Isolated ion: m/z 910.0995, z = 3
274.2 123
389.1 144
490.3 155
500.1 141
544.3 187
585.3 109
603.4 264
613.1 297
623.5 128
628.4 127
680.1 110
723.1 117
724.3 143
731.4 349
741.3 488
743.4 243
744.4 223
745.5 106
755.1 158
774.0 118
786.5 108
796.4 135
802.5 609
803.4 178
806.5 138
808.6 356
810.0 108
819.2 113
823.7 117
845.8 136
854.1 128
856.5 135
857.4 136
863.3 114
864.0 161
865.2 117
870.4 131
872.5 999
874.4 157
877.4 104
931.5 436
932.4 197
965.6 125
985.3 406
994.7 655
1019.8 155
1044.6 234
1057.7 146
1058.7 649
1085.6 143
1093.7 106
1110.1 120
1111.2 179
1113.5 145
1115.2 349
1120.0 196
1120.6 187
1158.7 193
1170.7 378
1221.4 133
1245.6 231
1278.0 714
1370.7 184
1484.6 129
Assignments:
274.2: y2
389.1: y3
490.3: y4
603.4: y5
731.4: y6
802.5: y7
931.5: y8
1044.6: y9
1158.7: y10
1245.6: y11
623.5: y11++
680.1: y12++
808.6: y14++
872.5: y15++
994.7: y17++
1058.7: y18++
1115.2: y19++
500.1: b4
741.3: b6
985.3: b8
1113.5: b9
1370.7: b11
1120.0: b19++
1170.7: b20++
1278.0: b22++
724.3: b6-NH3
1111.2: b19-H2O++
585.3: y5-H2O or a5
803.4: y7 isotope
932.4: y8 isotope
Sequences that fit:
* YC[+47.9847]GQLQMIQEQISNLEAQITDVR, 85%
Mods: trioxidation on C2
Elemental formula: C113H186N32O42S2
Monoisotopic mass: 2727.2844 Da
Error: -2.8 ppm
Share of listed intensity explained: 66%
Bond coverage: 17 of 22
Protein: Keratin, type I cytoskeletal 9 (KRT9, P35527)
Order taken from the database: Y1-Q4, M7-I8, E10-Q11

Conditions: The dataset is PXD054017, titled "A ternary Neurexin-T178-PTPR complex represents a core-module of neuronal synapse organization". The study covers Mus musculus and Rattus norvegicus. The sample: material: brain membrane fraction; treatment: control IgG affinity purification; method: Orbitrap Elite, CID top10. The digesting enzyme was trypsin. Fragmented by CID. Low-resolution MS/MS; allow 0.5 m/z on fragment masses.